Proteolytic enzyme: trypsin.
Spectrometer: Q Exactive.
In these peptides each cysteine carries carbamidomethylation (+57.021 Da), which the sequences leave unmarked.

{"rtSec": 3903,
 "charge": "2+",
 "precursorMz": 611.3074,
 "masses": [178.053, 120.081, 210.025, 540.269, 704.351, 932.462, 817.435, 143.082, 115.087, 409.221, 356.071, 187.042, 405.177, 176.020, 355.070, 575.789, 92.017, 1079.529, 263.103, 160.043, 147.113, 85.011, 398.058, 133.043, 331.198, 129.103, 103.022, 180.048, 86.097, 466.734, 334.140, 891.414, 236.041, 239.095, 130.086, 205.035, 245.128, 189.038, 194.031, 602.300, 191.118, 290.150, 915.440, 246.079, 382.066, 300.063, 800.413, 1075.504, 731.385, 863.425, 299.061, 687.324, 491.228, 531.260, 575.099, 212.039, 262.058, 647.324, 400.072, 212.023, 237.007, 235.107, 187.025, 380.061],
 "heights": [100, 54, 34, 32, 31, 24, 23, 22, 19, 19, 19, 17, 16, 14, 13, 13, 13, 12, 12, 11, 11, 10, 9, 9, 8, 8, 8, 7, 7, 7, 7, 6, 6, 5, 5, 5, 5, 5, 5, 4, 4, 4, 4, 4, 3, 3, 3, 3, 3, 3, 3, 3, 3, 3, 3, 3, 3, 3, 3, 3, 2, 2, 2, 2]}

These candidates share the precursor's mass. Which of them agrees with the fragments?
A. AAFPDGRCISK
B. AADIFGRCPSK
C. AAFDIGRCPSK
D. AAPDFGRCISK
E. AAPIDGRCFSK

C - AAFDIGRCPSK.

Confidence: very strong
Assignments: 147.113 y1, 331.198 y3, 491.228 y4, 647.324 y5, 704.351 y6, 817.435 y7, 409.221 y7^2+, 932.462 y8, 466.734 y8^2+, 1079.529 y9, 540.269 y9^2+, 575.789 y10^2+, 143.082 b2, 290.150 b3, 405.177 b4, 731.385 b7, 891.414 b8, 1075.504 b10, 129.103 y1-H2O, 130.086 y1-NH3, 687.324 y6-NH3, 800.413 y7-NH3, 915.440 y8-NH3, 531.260 y9-H2O^2+, 115.087 a2, 863.425 a8, 602.300 p-H2O^2+, 235.107 int. FD-CO, 263.103 int. FD, 334.140 int. AFD, 86.097 imm(L/I), 120.081 imm(F), 133.043 imm(C(cam))